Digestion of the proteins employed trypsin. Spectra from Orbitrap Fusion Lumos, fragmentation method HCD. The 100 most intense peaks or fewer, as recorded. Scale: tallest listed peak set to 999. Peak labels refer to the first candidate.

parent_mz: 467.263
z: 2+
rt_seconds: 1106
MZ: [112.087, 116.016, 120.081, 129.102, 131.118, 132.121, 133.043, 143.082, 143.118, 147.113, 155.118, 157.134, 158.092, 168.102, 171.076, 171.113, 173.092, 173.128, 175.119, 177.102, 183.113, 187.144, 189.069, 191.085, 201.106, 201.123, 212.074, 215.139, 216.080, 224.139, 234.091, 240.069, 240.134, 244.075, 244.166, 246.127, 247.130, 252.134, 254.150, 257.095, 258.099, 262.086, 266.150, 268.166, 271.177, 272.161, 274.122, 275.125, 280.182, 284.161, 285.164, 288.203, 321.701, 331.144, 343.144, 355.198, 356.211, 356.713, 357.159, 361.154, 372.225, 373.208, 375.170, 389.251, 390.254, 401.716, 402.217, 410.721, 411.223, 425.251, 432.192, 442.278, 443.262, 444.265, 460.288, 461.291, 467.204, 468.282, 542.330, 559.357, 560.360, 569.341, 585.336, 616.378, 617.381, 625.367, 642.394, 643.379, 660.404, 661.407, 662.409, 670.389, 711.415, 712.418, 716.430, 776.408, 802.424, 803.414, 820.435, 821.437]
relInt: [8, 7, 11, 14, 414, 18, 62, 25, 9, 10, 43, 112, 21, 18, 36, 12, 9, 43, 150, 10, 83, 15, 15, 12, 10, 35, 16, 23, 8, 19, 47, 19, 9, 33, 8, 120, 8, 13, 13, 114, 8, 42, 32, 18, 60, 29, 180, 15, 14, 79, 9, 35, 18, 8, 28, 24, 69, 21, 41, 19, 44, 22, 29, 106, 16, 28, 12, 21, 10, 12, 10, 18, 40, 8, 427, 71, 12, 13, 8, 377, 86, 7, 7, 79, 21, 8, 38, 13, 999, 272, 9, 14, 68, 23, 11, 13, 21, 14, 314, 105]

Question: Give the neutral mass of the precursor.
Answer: The value is 932.511 Da, the product of (m/z − 1.00728) and 2.

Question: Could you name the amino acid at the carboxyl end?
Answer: Arginine (R)

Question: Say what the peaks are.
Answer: 175.119 (y(1)) | 288.203 (y(2)) | 389.251 (y(3)) | 460.288 (y(4)) | 559.357 (y(5)) | 280.182 (y(5)(2+)) | 660.404 (y(6)) | 820.435 (y(7)) | 410.721 (y(7)(2+)) | 274.122 (b(2)) | 375.170 (b(3)) | 158.092 (y(1)-NH3) | 271.177 (y(2)-NH3) | 372.225 (y(3)-NH3) | 442.278 (y(4)-H2O) | 443.262 (y(4)-NH3) | 542.330 (y(5)-NH3) | 642.394 (y(6)-H2O) | 643.379 (y(6)-NH3) | 321.701 (y(6)-H2O(2+)) | 802.424 (y(7)-H2O) | 803.414 (y(7)-NH3) | 401.716 (y(7)-H2O(2+)) | 357.159 (b(3)-H2O) | 246.127 (a(2)) | 143.118 (internal VA-CO) | 171.113 (internal VA) | 173.092 (internal AT) | 173.128 (internal TV-CO) | 183.113 (internal TV-H2O) | 187.144 (internal TL-CO) | 201.123 (internal TV) | 215.139 (internal TL) | 234.091 (internal C(+57.02)T-CO) | 244.075 (internal C(+57.02)T-H2O) | 254.150 (internal TVA-H2O) | 262.086 (internal C(+57.02)T) | 272.161 (internal TVA) | 343.144 (internal C(+57.02)TV-H2O) | 361.154 (internal C(+57.02)TV) | 373.208 (internal TVAT) | 432.192 (internal C(+57.02)TVA) | 112.087 (imm R-NH3) | 133.043 (imm C(cam)) | 247.130 (a(2) M+1) | 275.125 (b(2) M+1) | 390.254 (y(3) M+1) | 402.217 (y(7)-H2O(2+) M+1) | 411.223 (y(7)(2+) M+1) | 444.265 (y(4)-NH3 M+1) | 461.291 (y(4) M+1) | 560.360 (y(5) M+1) | 661.407 (y(6) M+1) | 662.409 (y(6) M+2) | 821.437 (y(7) M+1)

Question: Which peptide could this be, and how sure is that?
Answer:
* LC(+57.02)TVATLR (prob. 0.99)

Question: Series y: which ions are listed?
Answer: y1, y2, y3, y4, y5, y6 and y7.

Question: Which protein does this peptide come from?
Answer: Albumin (ALB, P02768), residues 98 to 105.

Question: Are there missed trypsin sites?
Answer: Missed cleavages: none.

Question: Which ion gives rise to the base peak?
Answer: For m/z 660.404, the assignment is y(6): the last 6 residues (TVATLR), charge 1+.